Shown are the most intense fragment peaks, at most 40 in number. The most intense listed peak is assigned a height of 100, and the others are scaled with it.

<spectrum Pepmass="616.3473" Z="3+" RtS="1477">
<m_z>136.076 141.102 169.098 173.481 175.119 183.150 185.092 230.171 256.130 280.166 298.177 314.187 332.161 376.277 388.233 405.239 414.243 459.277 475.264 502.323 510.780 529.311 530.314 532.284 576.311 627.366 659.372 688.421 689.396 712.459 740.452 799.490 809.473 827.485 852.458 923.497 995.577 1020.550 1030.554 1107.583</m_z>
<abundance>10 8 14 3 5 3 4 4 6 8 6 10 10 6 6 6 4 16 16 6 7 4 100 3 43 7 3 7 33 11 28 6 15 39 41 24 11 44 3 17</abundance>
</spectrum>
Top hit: (tmt)-GTAAPISPAYLTSAAAR
Match probability: 99%
Mods: a TMT 6/10/11-plex tag on the N-terminus; Calculated mass: 1846.0152 Da; Precursor error: +2.7 ppm; Explained intensity: 90%; Observed mass: 1846.020 Da
Annotation:
Y immonium 136.08
internal-AP-CO 141.10
internal-AP 169.10
y1 175.12
internal-SP 185.09
tag ion 230.17
internal-SPA 256.13
internal-PIS-H2O 280.17
internal-PIS 298.18
internal-PAY 332.16
b3 459.28
y5 475.26
a4 502.32
y10++ 510.78
b4 530.31
y6 576.31
b5 627.37
y7 689.40
a6 712.46
b6 740.45
a7 799.49
b7-H2O 809.47
b7 827.49
y8 852.46
y9 923.50
b9 995.58
y10 1020.55
y11 1107.58

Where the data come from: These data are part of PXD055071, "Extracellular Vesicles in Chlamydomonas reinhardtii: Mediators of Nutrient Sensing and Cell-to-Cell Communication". The material is from Chlamydomonas reinhardtii. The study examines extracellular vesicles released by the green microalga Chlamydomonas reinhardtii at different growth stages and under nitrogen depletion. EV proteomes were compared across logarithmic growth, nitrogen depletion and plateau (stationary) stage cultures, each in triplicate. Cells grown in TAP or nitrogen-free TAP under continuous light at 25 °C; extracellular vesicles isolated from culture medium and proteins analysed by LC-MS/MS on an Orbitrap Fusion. Conditions of this sample: material: extracellular vesicles from culture medium. The proteins had been digested by trypsin. Note that the data were acquired on Orbitrap Fusion with HCD fragmentation.